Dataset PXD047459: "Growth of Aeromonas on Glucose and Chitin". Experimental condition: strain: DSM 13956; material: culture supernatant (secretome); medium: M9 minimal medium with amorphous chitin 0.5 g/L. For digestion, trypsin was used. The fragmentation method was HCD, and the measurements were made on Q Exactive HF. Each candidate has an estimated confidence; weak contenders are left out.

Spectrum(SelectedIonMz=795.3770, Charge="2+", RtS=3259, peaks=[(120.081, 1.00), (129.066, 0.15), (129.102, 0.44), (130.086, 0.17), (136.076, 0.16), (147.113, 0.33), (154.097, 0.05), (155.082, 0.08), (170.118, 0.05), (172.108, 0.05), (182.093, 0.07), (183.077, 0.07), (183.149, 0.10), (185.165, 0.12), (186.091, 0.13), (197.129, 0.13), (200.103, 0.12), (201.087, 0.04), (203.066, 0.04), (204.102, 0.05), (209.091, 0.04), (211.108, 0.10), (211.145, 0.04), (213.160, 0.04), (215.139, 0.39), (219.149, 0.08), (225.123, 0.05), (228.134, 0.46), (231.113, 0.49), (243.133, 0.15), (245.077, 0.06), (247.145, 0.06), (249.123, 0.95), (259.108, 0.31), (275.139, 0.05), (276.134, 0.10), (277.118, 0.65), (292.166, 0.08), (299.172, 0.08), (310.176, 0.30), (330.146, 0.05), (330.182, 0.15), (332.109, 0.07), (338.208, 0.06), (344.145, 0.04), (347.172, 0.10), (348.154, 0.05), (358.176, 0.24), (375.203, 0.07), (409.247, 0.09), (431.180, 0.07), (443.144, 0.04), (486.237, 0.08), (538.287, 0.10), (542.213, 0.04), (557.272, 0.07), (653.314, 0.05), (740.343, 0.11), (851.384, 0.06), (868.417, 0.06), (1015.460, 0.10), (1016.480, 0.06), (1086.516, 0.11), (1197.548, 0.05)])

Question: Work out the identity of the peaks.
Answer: 120.08 is immonium F, 249.12 is a2, 277.12 is b2, 228.13 is VQ internal, 129.10 is y1-H2O, 147.11 is y1, 259.11 is b2-H2O, 310.18 is y2, 358.18 is b3-H2O, 130.09 is y1-NH3, 136.08 is immonium Y, 200.10 is QA internal, 740.34 is y6, 1086.52 is y9, 276.13 is FQ internal, 1015.46 is y8, 538.29 is y4, 347.17 is QAF internal, 409.25 is y3, 299.17 is VQA internal, 486.24 is b4-H2O, 292.17 is y2-H2O, 219.15 is FV-CO internal, 431.18 is SDEV internal, 332.11 is SDE internal, 375.20 is FVQ internal, 557.27 is b5-H2O, 868.42 is y7, 247.15 is FV internal, 245.08 is DE internal, 851.38 is y7-NH3, 1197.55 is y10-NH3, 172.11 is QA-CO internal, 653.31 is y5, 203.07 is SD internal, 344.15 is DEV internal

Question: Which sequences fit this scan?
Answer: EFVQAFQSDEVYK
Conf.: 99%
Could also be: none found